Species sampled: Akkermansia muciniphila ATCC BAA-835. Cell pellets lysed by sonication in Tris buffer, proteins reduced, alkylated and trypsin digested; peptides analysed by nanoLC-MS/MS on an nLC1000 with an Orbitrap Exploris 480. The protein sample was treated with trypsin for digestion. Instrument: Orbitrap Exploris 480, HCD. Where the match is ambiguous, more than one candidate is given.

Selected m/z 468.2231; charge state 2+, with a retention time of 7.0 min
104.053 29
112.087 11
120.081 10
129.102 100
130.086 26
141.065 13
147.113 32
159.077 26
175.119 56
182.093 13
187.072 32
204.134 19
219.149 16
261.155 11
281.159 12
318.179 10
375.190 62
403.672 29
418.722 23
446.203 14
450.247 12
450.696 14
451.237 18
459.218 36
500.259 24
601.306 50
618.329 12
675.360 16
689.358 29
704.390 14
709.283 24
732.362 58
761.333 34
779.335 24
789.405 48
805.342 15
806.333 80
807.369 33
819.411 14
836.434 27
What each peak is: 375.190 is y6^2, 175.119 is y1, 601.306 is y5-NH3, 459.218 is precursor-H2O^2, 761.333 is b7, 187.072 is b2, 104.053 is immonium M, 159.077 is a2, 500.259 is y4-NH3, 618.329 is y5, 112.087 is immonium R-NH3
ID: GEMTARDR
ID confidence: 90%
Modified residues: none
Elemental formula: C35H62N14O14S
Precursor mass error: +2.8 ppm
Matched intensity: 33%
Bond coverage: 3 of 7
Protein match: Carboxyl transferase (Amuc_0201, B2UM96)
Species: Akkermansia muciniphila
Precursor neutral mass: 934.432 Da
Residues the ladder does not order: G1-E2, T4-D7